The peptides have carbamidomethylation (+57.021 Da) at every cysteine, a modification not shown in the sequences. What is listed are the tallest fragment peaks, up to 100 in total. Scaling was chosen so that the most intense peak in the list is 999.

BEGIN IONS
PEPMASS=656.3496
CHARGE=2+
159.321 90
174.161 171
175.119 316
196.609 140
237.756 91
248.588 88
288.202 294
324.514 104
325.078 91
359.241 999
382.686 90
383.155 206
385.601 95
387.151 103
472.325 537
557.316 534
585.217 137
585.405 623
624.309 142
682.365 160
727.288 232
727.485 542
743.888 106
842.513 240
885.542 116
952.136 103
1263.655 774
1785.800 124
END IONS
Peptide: (-17.03)-QSPSSDAALIALR
Posterior probability: 0.99
Mods: cyclisation to pyroglutamate on the N-terminus | Formula: C56H94N16O20 | Theoretical neutral mass: 1310.6830 Da | Error: +1.2 ppm | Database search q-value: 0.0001 | From protein: Nuclear Pore complex Protein (npp-3, Q21436) | Neutral mass: 1310.685 Da | Residues the ladder does not order: Q1-S2, P3-S4
Explained peaks:
y1 175.119
y2 288.202
y3 359.241
b4 383.155
internal PSSD 387.151
y4 472.325
y11++ 557.316
b6 585.217
y5 585.405
b8 727.288
y7 727.485
y8 842.513

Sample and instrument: Sample: Caenorhabditis elegans. Sample details: material: whole worm lysate, RNA bait pulldown; time: gravid adult; medium: NGM plates with E. coli HB101. Digestion: trypsin. The spectra were recorded on Q Exactive. Fragment m/z values are singly charged equivalents where a charge could be assigned, and as recorded otherwise.